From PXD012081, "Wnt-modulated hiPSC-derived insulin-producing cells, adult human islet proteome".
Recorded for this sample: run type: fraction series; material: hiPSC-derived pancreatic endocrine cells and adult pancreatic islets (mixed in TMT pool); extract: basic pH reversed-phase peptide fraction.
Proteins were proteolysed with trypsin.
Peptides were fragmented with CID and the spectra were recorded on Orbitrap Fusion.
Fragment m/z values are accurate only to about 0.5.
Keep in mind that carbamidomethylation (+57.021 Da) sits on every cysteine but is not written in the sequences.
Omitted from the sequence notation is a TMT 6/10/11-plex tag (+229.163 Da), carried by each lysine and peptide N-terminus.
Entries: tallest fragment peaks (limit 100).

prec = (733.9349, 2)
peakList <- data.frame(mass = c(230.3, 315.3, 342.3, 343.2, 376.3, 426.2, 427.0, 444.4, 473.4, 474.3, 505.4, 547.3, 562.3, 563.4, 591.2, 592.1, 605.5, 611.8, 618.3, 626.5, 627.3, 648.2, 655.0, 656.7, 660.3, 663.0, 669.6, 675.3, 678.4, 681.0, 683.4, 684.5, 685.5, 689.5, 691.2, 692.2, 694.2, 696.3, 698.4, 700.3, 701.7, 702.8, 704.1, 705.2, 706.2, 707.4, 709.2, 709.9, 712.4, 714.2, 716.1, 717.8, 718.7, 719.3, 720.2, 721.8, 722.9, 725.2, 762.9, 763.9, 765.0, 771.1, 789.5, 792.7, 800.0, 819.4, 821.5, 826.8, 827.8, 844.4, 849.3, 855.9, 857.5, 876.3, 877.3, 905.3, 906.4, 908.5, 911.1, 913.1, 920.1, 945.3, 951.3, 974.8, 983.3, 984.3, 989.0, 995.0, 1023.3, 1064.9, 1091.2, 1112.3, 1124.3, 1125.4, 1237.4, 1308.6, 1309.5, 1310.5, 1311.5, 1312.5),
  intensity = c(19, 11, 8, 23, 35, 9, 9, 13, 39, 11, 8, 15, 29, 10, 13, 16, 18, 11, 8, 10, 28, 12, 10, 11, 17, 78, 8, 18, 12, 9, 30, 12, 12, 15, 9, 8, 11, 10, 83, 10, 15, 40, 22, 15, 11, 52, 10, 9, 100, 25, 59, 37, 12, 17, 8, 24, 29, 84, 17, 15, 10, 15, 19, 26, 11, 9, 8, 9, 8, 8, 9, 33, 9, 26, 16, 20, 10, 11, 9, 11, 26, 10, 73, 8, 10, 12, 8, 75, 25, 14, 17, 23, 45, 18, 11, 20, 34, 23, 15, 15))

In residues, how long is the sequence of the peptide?
Number of residues: 9.

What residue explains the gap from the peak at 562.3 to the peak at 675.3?
Delta = 113.0; match: leucine or isoleucine (L/I) (residue mass 113.1).

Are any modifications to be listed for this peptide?
None.

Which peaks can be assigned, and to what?
376.3	y(1)+ +K
505.4	y(2)+ +E
562.3	y(3)+ +G
675.3	y(4)+ +L
789.5	y(5)+ +N
876.3	y(6)+ +S
1023.3	y(7)+ +F
1124.3	y(8)+ +T
343.2	b(1)+ +I
444.4	b(2)+ +T
591.2	b(3)+ +F
678.4	b(4)+ +S
905.3	b(6)+ +NL
426.2	b(2)-H2O+
660.3	b(4)-H2O+
945.3	b(7)-NH3+
315.3	a(1)+
725.2	precursor-H2O++
877.3	y(6)+ isotope
906.4	b(6)+ isotope
1125.4	y(8)+ isotope

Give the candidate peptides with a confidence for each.
ITFSNLGEK (prob. 99%)